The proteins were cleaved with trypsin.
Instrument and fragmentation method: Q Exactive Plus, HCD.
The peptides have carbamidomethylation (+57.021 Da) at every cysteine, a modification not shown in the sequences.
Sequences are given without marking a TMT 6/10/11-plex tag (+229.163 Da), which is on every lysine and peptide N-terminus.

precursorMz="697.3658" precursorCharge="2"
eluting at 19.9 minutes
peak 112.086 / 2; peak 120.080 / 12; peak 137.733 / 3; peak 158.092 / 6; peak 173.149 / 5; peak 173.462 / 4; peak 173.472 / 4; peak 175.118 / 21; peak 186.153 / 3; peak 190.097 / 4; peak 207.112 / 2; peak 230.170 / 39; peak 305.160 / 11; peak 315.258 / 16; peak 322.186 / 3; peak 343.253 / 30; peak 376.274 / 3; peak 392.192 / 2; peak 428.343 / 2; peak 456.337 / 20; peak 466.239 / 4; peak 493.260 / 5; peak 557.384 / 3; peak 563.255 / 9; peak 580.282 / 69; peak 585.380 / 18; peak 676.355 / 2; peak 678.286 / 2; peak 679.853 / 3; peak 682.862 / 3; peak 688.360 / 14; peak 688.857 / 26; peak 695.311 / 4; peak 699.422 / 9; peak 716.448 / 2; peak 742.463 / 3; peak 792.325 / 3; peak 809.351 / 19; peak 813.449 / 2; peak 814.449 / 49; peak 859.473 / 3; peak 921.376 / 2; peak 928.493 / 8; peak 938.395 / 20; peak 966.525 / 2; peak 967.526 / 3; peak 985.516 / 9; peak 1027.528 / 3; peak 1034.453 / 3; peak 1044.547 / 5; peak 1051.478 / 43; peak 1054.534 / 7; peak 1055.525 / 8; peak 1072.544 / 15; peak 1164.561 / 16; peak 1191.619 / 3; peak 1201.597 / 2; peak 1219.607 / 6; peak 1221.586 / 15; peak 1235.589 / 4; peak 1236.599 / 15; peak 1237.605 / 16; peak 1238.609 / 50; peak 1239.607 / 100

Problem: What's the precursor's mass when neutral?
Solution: 1392.717 Da, from (m/z − 1.00728) × 2.

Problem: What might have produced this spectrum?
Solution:
- LLENDNGSFR (0.99)

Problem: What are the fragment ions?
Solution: 112.086 = imm R-NH3; 120.080 = imm F; 158.092 = y1-NH3; 175.118 = y1; 230.170 = tag ion; 305.160 = y2-NH3; 315.258 = a1; 322.186 = y2; 343.253 = b1; 392.192 = y3-NH3; 428.343 = a2; 456.337 = b2; 466.239 = y4; 557.384 = a3; 563.255 = y5-NH3; 580.282 = y5; 585.380 = b3; 678.286 = y6-NH3; 688.360 = precursor-H2O++; 688.857 = precursor-NH3++; 695.311 = y6; 699.422 = b4; 792.325 = y7-NH3; 809.351 = y7; 814.449 = b5; 928.493 = b6; 938.395 = y8; 985.516 = b7; 1034.453 = y9-NH3; 1044.547 = a8; 1051.478 = y9; 1054.534 = b8-H2O; 1055.525 = b8-NH3; 1072.544 = b8; 1191.619 = a9; 1201.597 = b9-H2O; 1219.607 = b9

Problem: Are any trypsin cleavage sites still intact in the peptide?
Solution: It has none.

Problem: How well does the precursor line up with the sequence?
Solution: Error in ppm: -2.1 (calculated m/z 697.3673).

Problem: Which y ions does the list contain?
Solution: y1, y2, y4, y5, y6, y7, y8 and y9.

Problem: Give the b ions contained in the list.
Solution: b1, b2, b3, b4, b5, b6, b7, b8 and b9.